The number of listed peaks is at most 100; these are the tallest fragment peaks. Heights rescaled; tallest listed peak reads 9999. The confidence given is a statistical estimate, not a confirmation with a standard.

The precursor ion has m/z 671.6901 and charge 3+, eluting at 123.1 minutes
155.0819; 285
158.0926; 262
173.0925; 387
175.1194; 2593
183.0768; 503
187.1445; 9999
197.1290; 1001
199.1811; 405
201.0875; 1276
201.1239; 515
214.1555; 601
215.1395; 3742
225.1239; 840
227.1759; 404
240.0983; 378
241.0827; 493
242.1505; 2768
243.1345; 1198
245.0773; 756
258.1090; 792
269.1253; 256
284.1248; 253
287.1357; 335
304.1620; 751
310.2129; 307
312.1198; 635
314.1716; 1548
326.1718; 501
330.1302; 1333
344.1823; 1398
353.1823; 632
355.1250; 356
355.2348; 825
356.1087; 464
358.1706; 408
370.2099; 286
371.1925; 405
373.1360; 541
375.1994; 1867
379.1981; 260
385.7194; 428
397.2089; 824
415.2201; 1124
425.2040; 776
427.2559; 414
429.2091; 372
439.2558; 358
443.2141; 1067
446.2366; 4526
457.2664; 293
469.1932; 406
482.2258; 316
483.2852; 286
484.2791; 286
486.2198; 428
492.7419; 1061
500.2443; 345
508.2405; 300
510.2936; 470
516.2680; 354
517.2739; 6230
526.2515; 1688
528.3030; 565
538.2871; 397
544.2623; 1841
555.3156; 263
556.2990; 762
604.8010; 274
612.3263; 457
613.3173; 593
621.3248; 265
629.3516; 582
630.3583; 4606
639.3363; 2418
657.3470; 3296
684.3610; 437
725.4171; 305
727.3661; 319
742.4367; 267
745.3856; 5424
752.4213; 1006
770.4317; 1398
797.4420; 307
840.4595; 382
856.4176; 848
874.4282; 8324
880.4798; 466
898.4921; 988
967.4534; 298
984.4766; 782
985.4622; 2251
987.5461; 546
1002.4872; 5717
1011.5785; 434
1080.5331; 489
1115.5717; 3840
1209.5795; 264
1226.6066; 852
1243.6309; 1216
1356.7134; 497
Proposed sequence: TLEAELLQLQEDLAAAER
Certainty: confident, 99%
PTMs: none; Error: +2.9 ppm; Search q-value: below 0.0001; Source protein: Myosin-11a isoform X1 (myh11a, A0A8M9QFE6); Position in protein: 1691-1708; Measured neutral mass: 2012.048 Da
Fragment matches: 158.0926 y_1-NH3 | 173.0925 EA-CO internal | 175.1194 y_1 | 183.0768 EA-H2O internal | 187.1445 a_2 | 197.1290 b_2-H2O | 199.1811 LL-CO internal | 201.0875 EA internal | 214.1555 LQ-CO internal | 215.1395 b_2 | 225.1239 LE-H2O internal | 227.1759 LL internal | 240.0983 QE-H2O internal | 242.1505 LQ internal | 243.1345 LE internal | 245.0773 ED internal | 258.1090 QE internal | 287.1357 y_2-NH3 | 304.1620 y_2 | 312.1198 EAE-H2O internal | 314.1716 LEA internal | 326.1718 b_3-H2O | 330.1302 EAE internal | 344.1823 b_3 | 353.1823 LQE-H2O internal | 355.1250 QED-H2O internal | 355.2348 LLQ internal | 358.1706 y_3-NH3 | 370.2099 QLQ internal | 371.1925 LQE internal | 373.1360 QED internal | 375.1994 y_3 | 397.2089 b_4-H2O | 415.2201 b_4 | 427.2559 AELL internal | 429.2091 y_4-NH3 | 443.2141 LEAE internal | 446.2366 y_4 | 484.2791 ELLQ internal | 486.2198 LQED internal | 492.7419 y_9-H2O 2+ | 500.2443 y_5-NH3 | 516.2680 a_5 | 517.2739 y_5 | 526.2515 b_5-H2O | 544.2623 b_5 | 613.3173 y_11-H2O 2+ | 629.3516 a_6 | 630.3583 y_6 | 639.3363 b_6-H2O | 657.3470 b_6 | 742.4367 a_7 | 745.3856 y_7 | 752.4213 b_7-H2O | 770.4317 b_7 | 856.4176 y_8-H2O | 874.4282 y_8 | 880.4798 b_8-H2O | 898.4921 b_8 | 984.4766 y_9-H2O | 985.4622 y_9-NH3 | 1002.4872 y_9 | 1011.5785 b_9 | 1115.5717 y_10 | 1226.6066 y_11-NH3 | 1243.6309 y_11 | 1356.7134 y_12

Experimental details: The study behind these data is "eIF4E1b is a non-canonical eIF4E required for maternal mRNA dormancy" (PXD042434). The sample was sourced from Danio rerio. The study asks how the germline-specific cap-binding protein eIF4E1b stores and represses maternal mRNAs in zebrafish. Interaction partners were identified by anti-GFP immunoprecipitation with mass spectrometry from oocytes and embryos expressing GFP-tagged eIF4E1b or eIF4E1c, with wild-type lysates as bead controls. TMT proteomics of embryo stages and proteomics of mutant gonads were also performed. The proteins were cleaved with trypsin. Ion dissociation was performed by HCD.